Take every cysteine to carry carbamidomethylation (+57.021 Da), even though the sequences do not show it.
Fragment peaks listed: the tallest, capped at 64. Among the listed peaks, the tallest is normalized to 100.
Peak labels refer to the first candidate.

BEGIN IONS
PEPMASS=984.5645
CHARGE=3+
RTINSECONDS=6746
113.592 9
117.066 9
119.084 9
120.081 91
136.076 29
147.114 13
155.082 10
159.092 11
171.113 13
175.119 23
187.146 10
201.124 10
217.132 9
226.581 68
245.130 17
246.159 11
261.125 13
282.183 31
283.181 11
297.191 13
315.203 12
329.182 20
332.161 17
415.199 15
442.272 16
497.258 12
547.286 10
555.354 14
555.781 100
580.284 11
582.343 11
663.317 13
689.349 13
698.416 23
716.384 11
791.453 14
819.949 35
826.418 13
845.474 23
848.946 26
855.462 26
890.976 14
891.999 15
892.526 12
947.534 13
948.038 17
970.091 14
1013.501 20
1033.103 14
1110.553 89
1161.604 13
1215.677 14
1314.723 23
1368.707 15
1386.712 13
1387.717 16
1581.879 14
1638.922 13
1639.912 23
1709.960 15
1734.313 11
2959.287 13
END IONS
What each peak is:
y1 +R 175.119
y7 845.474
y11 1314.723
y14 +PAV 1581.879
y14^2+ 791.453
y15 +G 1638.922
y15^2+ 819.949
y16 +A 1709.960
y16^2+ 855.462
y17^2+ +A 890.976
y18^2+ +L 947.534
b2 +IS 201.124
b3-H2O 282.183
internal-LGSA 329.182
Imm-F 120.081
y18^2+ isotope 948.038
y15 isotope 1639.912
Match: ISVLGSAFLAVLAAGPAVVEQITHLTAFR (prob. 0.90)
Mass error: +2.5 ppm
Share of listed intensity explained: 33%
Backbone bonds with an ion: 9 of 28
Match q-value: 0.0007

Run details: Organism: Arabidopsis thaliana. The sample: strain: Col-0; genotype: wild type; treatment: 15N metabolic labelling. Protein cleavage by trypsin. Instrument used: Orbitrap Exploris 240. Fragmentation used: HCD.